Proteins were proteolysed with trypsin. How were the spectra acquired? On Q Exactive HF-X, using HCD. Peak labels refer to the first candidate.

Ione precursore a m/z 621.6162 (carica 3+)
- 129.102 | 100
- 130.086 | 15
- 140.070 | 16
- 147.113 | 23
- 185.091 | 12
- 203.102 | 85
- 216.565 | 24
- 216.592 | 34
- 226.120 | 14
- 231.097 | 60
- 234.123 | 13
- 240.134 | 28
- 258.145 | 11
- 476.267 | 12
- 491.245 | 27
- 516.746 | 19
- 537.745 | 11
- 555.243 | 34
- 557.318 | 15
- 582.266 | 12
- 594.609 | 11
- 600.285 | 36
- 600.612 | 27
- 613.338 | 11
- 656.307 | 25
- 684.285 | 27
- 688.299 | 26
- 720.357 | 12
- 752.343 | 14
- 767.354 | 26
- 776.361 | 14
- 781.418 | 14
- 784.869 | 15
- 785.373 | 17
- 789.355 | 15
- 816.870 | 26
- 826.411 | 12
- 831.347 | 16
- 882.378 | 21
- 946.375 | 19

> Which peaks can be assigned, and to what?
y_1-H2O 129.102, a_2 203.102, b_2 231.097, prec-CH4SO³⁺ 600.285, y_5 555.243, int EK-H2O 240.134, y_5-CH4SO 491.245, y_6 684.285, y_7-CH4SO 767.354, y_12²⁺ 688.299, y_14²⁺ 816.870, y_12-CH4SO²⁺ 656.307, y_1 147.113, y_8-CH4SO 882.378, y_8 946.375, b_9²⁺ 516.746, y_14-CH4SO²⁺ M+1 785.373, y_7 831.347, y_14-CH4SO²⁺ 784.869, b_7 789.355, y_1-NH3 130.086, y_13²⁺ 752.343, y_9²⁺ 537.745, int EK 258.145

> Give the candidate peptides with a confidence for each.
#1 TEEKSVDKDFESSSM(ox)K: confident

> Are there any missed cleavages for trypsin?
Total missed: 2 (after K4 and K8).

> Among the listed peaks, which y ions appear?
y1, y5, y6, y7, y8, y9, y12, y13 and y14.